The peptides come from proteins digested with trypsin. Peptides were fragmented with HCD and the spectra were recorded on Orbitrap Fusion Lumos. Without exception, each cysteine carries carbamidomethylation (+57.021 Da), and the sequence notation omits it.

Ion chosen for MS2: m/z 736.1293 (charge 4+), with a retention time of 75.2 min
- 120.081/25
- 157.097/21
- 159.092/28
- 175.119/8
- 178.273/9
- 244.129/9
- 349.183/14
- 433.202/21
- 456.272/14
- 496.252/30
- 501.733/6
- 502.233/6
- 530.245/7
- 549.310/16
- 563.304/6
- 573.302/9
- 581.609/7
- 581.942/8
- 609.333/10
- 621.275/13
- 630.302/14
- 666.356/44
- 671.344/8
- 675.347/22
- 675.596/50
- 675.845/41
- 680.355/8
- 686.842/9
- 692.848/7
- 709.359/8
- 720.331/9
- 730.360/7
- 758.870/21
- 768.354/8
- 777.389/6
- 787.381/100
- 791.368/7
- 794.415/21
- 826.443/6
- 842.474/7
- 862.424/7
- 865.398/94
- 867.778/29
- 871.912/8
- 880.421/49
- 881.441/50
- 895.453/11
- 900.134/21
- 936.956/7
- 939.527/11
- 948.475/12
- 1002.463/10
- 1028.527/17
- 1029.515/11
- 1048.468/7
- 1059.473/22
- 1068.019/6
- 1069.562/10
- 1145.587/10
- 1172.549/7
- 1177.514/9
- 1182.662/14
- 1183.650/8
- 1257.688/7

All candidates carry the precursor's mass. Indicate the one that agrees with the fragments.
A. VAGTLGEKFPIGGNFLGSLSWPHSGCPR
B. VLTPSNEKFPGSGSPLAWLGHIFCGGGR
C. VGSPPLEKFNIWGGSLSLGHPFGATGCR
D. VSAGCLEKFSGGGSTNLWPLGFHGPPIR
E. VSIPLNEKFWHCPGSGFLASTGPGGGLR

Option C. In terms of matched b and y ions, the counts are 1 for A, 3 for B, 24 for C, 2 for D and 3 for E.

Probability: 90%
Interpreted peaks: y16++ 787.381 | y8 865.398 | y25++++ isotope 675.596 | y17++ 880.421 | y25++++ 2nd isotope 675.845 | y24+++ 867.778 | imm(W) 159.092 | imm(F) 120.081 | y10 1059.473 | y25++++ 675.347 | y25+++ 900.134 | y15++ 758.870 | b2 157.097 | y8++ 433.202 | b11 1182.662 | y12++ 630.302 | y6 621.275 | y9 1002.463 | b10 1069.562 | b3 244.129 | y13++ 686.842 | y7 768.354 | y17-NH3++ 871.912 | y1 175.119 | b7 680.355 | y10++ 530.245 | y14++ 730.360 | y11 1172.549 | y18++ 936.956 | y9++ isotope 502.233 | y9++ 501.733